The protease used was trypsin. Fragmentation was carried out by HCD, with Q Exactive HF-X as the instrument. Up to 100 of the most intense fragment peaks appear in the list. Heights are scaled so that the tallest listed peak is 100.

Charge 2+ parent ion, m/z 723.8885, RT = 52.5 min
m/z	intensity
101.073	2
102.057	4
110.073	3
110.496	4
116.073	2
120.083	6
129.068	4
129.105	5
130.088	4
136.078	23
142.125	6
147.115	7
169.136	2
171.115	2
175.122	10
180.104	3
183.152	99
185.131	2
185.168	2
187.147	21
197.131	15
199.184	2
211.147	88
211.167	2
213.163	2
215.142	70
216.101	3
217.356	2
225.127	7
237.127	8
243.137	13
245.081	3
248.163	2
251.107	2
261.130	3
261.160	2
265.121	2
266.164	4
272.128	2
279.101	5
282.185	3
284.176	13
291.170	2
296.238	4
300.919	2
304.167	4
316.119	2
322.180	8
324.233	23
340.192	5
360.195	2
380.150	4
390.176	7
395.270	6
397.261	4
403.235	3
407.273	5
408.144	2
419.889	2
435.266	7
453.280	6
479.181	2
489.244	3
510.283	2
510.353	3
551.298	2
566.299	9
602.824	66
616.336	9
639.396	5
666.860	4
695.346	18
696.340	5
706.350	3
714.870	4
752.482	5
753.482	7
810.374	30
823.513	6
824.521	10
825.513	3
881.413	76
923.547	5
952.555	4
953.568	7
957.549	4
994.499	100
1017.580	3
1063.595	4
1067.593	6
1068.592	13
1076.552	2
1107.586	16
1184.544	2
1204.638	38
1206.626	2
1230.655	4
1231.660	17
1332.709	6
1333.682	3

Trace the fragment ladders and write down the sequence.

The neutral mass is 1445.762 Da for the 2+ precursor at m/z 723.8885.

y ions read from the C-terminal end; the starting point is water plus a proton (19.018):
y1 175.122: +156.104 = R
y2 304.167: +129.045 = E
y3 403.235: +99.068 = V
y4 566.299: +163.064 = Y
y5 695.346: +129.047 = E
y6 810.374: +115.028 = D
y7 881.413: +71.039 = A
y8 994.499: +113.086 = L/I
y9 1107.586: +113.087 = L/I
y10 1204.638: +97.052 = P
Interval from the last y ion to the full peptide (MH+): 242.13 = tentatively E + L/I, or K + N, order unknown

b series (read from the N-terminus; start 1.007, a proton):
b2 243.137: +242.130 = tentatively E + L/I, or K + N, order unknown
b3 340.192: +97.055 = P
b4 453.280: +113.088 = L/I

From these steps alone: [242.130]PLLADEYVER. Mass does not tell L from I, so L stands for either.

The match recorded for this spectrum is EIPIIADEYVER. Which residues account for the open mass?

242.130 Da is EI, whose residues add up to 242.127.
Whole peptide: calculated 1445.740 Da, measured 1445.762.

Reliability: 99%
Assigned peaks: 102.057 a1, 136.078 Y immonium, 175.122 y1, 183.152 int(IP-CO), 185.131 int(IA), 211.147 int(IP), 215.142 a2, 225.127 b2-H2O, 243.137 b2, 245.081 int(DE), 304.167 y2, 316.119 int(ADE), 322.180 b3-H2O, 324.233 int(IPI), 340.192 b3, 395.270 int(PIIA), 403.235 y3, 408.144 int(DEY), 435.266 b4-H2O, 453.280 b4, 479.181 int(ADEY), 489.244 y8-NH3 2+, 566.299 y4, 602.824 y10 2+, 695.346 y5, 810.374 y6, 881.413 y7, 994.499 y8, 1107.586 y9, 1204.638 y10
Another precursor seems to contribute: ITYDEAIELLHK [z=2] - 147.115 y1, 284.176 y2, 397.261 y3, 639.396 y5, 752.482 y6, 823.513 y7, 952.555 y8, 1067.593 y9, 1230.655 y10